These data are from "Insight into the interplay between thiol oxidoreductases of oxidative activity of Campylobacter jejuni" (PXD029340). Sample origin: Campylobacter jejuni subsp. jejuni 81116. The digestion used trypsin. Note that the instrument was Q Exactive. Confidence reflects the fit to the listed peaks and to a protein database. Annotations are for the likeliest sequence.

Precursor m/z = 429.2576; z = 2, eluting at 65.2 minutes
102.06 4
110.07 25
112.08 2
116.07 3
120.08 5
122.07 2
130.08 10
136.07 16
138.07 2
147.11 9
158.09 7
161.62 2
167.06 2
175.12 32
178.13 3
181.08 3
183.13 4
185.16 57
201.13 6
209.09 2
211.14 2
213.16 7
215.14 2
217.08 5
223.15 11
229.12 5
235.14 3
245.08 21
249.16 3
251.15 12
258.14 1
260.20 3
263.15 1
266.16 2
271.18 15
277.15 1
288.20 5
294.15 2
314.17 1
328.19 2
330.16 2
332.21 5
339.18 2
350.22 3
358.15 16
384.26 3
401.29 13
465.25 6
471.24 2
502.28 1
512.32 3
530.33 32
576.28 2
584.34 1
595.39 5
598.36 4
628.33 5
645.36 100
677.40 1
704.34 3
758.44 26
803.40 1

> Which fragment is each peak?
288.20 y(2) +LR | 401.29 y(3) +I | 530.33 y(4) +E | 645.36 y(5) +D | 758.44 y(6) +I | 213.16 b(2) +VI | 328.19 b(3) +D | 158.09 y(1)-NH3 | 271.18 y(2)-NH3 | 384.26 y(3)-NH3 | 512.32 y(4)-H2O | 628.33 y(5)-NH3 | 185.16 a(2) | 217.08 DE-CO internal | 245.08 DE internal | 102.06 imm(E)

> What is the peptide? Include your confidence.
VIDEILR (very high, 99%)